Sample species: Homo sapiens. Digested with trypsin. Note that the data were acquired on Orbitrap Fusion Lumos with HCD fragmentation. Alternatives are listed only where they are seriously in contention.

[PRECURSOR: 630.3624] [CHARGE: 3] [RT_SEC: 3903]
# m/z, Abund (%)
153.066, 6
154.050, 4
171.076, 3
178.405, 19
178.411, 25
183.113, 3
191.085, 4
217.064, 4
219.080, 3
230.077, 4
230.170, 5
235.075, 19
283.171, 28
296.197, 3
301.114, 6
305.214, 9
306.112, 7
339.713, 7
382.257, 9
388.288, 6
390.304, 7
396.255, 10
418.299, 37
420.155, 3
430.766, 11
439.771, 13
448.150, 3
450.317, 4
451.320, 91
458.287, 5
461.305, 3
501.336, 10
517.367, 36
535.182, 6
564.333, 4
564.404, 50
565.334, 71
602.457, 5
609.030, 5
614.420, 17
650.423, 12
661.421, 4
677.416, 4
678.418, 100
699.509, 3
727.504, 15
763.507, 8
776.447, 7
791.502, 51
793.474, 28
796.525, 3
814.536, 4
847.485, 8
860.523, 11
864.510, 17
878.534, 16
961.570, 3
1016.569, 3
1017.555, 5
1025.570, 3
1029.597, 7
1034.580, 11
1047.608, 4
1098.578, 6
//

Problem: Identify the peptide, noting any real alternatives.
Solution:
* [+304.2071]-LM[+15.9949]LISM[+15.9949]ANDLK[+304.2071] | high, 99%

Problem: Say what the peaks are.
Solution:
- 451.32: y1
- 564.40: y2
- 793.47: y4
- 864.51: y5
- 1098.58: y7
- 418.30: b1
- 565.33: b2
- 678.42: b3
- 791.50: b4
- 878.53: b5
- 1025.57: b6
- 661.42: y3-H2O
- 776.45: y4-NH3
- 847.49: y5-NH3
- 1034.58: y7-CH4SO
- 501.34: b2-CH4SO
- 614.42: b3-CH4SO
- 727.50: b4-CH4SO
- 814.54: b5-CH4SO
- 860.52: b5-H2O
- 961.57: b6-CH4SO
- 390.30: a1
- 650.42: a3
- 763.51: a4
- 609.03: p-CH4SO(3+)
- 191.09: int. M[+15.9949]A-CO
- 217.06: int. SM[+15.9949]-H2O
- 219.08: int. M[+15.9949]A
- 230.08: int. ND
- 235.08: int. SM[+15.9949]
- 301.11: int. AND
- 306.11: int. SM[+15.9949]A
- 420.16: int. SM[+15.9949]AN
- 448.15: int. M[+15.9949]AND
- 305.21: tag ion

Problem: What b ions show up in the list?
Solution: b1, b2, b3, b4, b5 and b6.

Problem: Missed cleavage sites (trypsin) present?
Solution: Count: 0.

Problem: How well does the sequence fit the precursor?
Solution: From the calculated m/z, 630.3626, an error of -0.3 ppm follows.

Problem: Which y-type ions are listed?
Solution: y1, y2, y4, y5 and y7.